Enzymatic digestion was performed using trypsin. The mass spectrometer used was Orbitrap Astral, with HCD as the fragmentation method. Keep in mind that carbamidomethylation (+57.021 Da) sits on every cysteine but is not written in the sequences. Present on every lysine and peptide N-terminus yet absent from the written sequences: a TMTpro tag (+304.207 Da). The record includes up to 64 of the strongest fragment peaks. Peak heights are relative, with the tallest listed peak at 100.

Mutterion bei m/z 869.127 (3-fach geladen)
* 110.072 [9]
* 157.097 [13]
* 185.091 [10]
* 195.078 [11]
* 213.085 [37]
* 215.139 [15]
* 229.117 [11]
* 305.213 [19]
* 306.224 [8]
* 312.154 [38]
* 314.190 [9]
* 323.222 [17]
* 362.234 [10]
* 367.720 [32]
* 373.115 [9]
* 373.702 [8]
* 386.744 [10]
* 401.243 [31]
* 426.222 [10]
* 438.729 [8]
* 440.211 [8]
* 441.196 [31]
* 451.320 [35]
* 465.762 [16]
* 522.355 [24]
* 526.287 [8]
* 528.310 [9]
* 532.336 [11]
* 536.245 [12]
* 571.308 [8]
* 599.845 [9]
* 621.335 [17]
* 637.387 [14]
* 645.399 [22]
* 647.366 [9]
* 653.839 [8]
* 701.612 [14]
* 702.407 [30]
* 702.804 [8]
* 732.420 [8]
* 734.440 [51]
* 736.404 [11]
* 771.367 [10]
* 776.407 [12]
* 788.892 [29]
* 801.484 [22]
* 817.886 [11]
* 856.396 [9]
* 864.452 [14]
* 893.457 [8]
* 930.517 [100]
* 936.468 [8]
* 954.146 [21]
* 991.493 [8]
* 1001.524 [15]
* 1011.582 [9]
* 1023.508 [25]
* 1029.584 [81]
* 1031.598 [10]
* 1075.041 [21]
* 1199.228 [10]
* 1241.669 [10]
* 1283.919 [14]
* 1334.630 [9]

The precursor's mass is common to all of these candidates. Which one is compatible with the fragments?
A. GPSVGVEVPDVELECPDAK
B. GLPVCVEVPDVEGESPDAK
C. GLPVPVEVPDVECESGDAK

GPSVGVEVPDVELECPDAK, candidate A.

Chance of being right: 99%
Labelled peaks:
- b7, 930.517
- b8, 1029.584
- y4, 734.440
- int(VPD), 312.154
- int(PD), 213.085
- y1, 451.320
- y4(2+), 367.720
- int(EVPD), 441.196
- b5, 702.407
- y11(2+), 788.892
- y6, 1023.508
- y2, 522.355
- b6, 801.484
- whole tag, 305.213
- y3, 637.387
- int(VG), 157.097
- int(VE), 229.117
- int(PS), 185.091
- b1, 362.234
- b10, 1241.669
- int(CPD), 373.115
- b3-18, 528.310
- b8-18, 1011.582
- y5-18(2+), 438.729